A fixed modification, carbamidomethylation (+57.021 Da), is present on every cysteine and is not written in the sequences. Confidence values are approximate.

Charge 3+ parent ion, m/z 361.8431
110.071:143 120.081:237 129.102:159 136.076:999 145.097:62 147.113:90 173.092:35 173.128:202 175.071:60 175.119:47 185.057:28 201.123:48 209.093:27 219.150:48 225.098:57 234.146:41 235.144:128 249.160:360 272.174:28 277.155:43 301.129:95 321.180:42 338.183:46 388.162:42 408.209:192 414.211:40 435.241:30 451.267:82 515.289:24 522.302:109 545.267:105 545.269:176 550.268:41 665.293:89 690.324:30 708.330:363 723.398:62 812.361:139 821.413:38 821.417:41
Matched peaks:
y1 +K: 147.113
y3 +CK: 435.241
y4 +D: 550.268
y5 +D: 665.293
y6 +F: 812.361
b2 +AT: 173.092
y1-H2O: 129.102
a2: 145.097
F immonium: 120.081
Peptide call: ATVFDDCKK (prob. 99%)
Modified residues: only the fixed ones
Elemental formula: C46H74N12O16S
Monoisotopic mass: 1082.5066 Da
Intensity explained: 19%
Protein: Syntaxin-binding protein 3 (STXBP3, O00186)
Residues: 20-28
Protein's organism: Homo sapiens
Measured neutral mass: 1082.507 Da
Residues the ladder does not order: A1-T2, C7-K8

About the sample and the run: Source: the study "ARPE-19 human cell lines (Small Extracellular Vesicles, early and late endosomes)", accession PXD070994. Taxon: Homo sapiens. The sample: strain: ARPE-19; material: late endosomes; genotype: wild type. Digest: trypsin. Measurements were performed with Q Exactive HF as the instrument.